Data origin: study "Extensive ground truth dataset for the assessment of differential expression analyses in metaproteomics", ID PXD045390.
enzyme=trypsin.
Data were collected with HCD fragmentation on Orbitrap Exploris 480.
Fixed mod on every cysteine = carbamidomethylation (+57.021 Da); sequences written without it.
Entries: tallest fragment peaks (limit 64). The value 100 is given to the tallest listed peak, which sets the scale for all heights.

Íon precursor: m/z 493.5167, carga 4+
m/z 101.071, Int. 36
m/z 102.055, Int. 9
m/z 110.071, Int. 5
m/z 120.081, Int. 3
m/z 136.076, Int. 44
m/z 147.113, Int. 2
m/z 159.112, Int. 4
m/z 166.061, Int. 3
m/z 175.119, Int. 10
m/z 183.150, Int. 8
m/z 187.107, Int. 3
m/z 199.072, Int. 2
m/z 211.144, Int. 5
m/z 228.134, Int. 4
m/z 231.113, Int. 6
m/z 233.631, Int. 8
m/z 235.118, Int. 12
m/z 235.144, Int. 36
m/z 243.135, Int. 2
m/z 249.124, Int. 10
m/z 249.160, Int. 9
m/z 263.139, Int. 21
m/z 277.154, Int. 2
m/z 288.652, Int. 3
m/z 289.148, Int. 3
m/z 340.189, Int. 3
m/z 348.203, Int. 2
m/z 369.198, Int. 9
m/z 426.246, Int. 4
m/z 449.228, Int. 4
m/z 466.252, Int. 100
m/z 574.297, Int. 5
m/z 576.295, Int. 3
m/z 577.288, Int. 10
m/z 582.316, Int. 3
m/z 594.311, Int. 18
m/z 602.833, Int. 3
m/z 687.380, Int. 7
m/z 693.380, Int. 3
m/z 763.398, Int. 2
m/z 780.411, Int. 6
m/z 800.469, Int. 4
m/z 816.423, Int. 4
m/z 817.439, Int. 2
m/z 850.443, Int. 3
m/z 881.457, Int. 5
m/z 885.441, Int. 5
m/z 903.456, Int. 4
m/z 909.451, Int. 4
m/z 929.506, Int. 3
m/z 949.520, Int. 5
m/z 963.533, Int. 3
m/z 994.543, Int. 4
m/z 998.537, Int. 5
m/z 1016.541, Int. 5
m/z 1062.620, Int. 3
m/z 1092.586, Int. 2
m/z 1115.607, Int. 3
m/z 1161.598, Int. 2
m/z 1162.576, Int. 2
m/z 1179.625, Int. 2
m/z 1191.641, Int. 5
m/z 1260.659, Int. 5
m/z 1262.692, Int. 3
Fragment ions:
* 101.071 = Q immonium
* 102.055 = E immonium
* 110.071 = H immonium
* 136.076 = Y immonium
* 159.112 = int. SV-CO
* 175.119 = y1+
* 183.150 = int. LP-CO
* 187.107 = int. SV
* 211.144 = int. LP
* 228.134 = int. VQ
* 233.631 = y4++
* 235.118 = int. PH
* 235.144 = a2+
* 243.135 = int. EI
* 249.160 = int. YL-CO
* 263.139 = b2+
* 277.154 = int. YL
* 289.148 = y5-NH3++
* 340.189 = int. PEI
* 348.203 = int. LPH
* 369.198 = y3+
* 449.228 = y4-NH3+
* 466.252 = y4+
* 574.297 = int. PHPEI
* 577.288 = y5-NH3+
* 582.316 = int. PEILE
* 594.311 = y5+
* 687.380 = int. PHPEIL
* 693.380 = y6+
* 780.411 = y7+
* 909.451 = y8+
* 949.520 = b8+
* 1191.641 = b10+
* 1260.659 = b11-H2O+
What it could be: {"VYLPHPEILESVQPGHR": "confident"}
PTMs: none
Elemental formula: C90H139N25O25
Precursor error: +0.2 ppm
Share of listed intensity explained: 80%
Backbone bonds with an ion: 9 of 16
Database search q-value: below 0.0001
Measured neutral mass: 1970.038 Da